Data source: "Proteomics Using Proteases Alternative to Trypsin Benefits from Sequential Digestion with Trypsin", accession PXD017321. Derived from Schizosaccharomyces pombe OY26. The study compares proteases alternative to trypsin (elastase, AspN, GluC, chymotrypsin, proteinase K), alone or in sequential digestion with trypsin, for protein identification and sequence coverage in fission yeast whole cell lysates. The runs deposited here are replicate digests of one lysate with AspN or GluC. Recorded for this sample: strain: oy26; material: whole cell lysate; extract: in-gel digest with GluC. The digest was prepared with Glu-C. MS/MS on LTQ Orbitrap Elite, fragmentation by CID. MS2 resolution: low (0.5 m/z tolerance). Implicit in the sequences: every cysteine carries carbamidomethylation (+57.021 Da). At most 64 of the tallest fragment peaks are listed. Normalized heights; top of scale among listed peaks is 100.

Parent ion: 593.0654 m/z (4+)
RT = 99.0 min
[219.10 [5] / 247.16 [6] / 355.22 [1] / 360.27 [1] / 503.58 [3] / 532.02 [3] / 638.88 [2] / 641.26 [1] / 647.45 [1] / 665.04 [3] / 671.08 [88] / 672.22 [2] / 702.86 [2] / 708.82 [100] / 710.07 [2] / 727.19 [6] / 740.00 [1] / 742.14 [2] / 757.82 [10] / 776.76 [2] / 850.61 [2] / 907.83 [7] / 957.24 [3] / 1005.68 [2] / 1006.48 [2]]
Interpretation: VFLPVDFVTADKFDKDAKVGSA
How sure: 0.99
Lower-ranked matches: none close
Theoretical neutral mass: 2368.2315 Da
Precursor mass error: +0.4 ppm
Explained intensity: 90%
Cleavages seen: 8 of 21
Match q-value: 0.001
Organism: Schizosaccharomyces pombe
Matched peaks: 708.82 -> y(20)^3 | 671.08 -> y(19)^3 | 757.82 -> y(21)^3 | 907.83 -> y(17)^2 | 727.19 -> y(14)^2 | 247.16 -> b(2) | 219.10 -> a(2) | 957.24 -> y(18)^2 | 1005.68 -> y(19)^2 | 776.76 -> y(15)^2 | 360.27 -> b(3) | 647.45 -> y(7)